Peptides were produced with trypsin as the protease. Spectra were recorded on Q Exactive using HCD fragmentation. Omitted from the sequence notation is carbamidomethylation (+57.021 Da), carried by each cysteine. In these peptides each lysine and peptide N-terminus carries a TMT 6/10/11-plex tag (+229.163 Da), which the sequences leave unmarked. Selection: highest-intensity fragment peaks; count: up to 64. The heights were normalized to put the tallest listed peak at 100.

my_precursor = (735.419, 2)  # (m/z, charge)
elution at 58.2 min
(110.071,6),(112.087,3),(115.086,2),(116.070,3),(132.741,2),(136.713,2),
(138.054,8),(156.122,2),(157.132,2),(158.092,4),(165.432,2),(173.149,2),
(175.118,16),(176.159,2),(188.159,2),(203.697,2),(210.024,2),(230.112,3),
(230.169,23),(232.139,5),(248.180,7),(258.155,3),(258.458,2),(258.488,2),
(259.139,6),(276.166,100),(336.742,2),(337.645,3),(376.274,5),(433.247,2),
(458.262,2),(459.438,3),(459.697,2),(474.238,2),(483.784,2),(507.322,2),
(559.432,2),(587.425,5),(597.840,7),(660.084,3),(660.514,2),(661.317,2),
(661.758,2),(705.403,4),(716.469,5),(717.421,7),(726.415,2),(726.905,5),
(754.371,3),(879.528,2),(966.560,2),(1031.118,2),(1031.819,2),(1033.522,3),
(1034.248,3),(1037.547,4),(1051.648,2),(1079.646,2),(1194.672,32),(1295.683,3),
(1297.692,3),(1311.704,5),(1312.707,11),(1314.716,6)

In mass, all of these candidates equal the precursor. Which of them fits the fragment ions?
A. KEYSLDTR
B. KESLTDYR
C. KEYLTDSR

Candidate A: KEYSLDTR.

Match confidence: 99%
Matched peaks: 276.166 y2; 1194.672 b6; 230.169 intact tag; 175.118 y1; 597.840 b6(2+); 259.139 y2-17; 587.425 b1; 716.469 b2; 726.905 parent-17(2+); 158.092 y1-17; 112.087 imm(R-17); 754.371 y6; 258.155 y2-18; 726.415 parent-18(2+); 966.560 b4; 879.528 b3; 559.432 a1; 483.784 b4(2+); 1079.646 b5; 1051.648 a5